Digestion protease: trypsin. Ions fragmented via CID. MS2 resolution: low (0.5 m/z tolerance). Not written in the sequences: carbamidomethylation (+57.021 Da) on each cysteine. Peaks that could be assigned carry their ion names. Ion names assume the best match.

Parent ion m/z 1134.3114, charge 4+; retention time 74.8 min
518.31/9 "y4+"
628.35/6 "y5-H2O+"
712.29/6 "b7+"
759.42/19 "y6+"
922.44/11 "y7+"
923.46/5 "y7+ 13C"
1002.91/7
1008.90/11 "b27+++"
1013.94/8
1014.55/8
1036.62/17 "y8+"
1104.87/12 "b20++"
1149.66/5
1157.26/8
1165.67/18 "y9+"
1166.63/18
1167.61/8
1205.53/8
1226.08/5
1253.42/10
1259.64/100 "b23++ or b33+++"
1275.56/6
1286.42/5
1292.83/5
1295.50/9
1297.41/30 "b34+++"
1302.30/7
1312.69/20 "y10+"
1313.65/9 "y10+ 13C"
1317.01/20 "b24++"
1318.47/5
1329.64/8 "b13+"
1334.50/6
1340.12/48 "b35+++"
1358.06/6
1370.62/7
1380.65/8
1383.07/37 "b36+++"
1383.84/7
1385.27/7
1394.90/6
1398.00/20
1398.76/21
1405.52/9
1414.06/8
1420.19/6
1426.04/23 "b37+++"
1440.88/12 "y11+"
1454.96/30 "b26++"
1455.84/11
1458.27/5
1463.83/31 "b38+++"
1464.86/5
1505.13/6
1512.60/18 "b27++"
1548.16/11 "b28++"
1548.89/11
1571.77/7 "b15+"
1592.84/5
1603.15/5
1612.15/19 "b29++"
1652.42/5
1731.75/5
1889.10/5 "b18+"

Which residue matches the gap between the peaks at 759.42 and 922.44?
gap=163.02; residue=tyrosine (Y); residue mass=163.06

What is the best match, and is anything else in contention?
LTIVDAVGFGDQINKDDSYRPIVDYIDAQFENYLQEELK, probability 0.99

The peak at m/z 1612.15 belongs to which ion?
It is b29++ at m/z 1612.15: the first 29 residues (LTIVDAVGFGDQINKDDSYRPIVDYIDAQ), charge 2+.

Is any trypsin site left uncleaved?
1, on the C-terminal side of K15.